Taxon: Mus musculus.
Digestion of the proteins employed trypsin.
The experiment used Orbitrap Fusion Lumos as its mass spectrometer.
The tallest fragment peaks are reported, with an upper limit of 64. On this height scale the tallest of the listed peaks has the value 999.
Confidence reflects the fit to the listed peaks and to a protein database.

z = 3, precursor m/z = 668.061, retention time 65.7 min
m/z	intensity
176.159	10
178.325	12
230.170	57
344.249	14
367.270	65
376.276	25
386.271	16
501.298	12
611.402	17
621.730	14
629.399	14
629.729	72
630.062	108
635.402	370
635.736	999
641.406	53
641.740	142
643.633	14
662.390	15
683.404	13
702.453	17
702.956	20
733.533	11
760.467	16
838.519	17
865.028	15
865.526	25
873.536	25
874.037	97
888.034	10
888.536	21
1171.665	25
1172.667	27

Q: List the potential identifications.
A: [TMT6plex]-RDLS[Phospho]FLLDK[TMT6plex]K[TMT6plex]
ID confidence: 0.99
Not ruled out: none found

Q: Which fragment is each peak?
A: y1+ +K[TMT6plex] 376.276; y2+ +K[TMT6plex] 733.533; y2++ 367.270; y6++ 611.402; b1+ +[TMT6plex]-R 386.271; b2+ +D 501.298; y8-H3PO4++ 702.453; b4-H3PO4+ 683.404; b8-H3PO4+ 1171.665; p-H3PO4+++ 635.402; p-NH3+++ 662.390; tag ion 230.170; y8-H3PO4++ isotope 702.956; b8-H3PO4+ isotope 1172.667

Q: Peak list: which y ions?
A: y1, y2 and y6.

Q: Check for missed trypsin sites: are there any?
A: 2 altogether: after R1 and K9.

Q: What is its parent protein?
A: Lysine-specific demethylase PHF2 (Phf2, Q9WTU0), residues 698 to 707.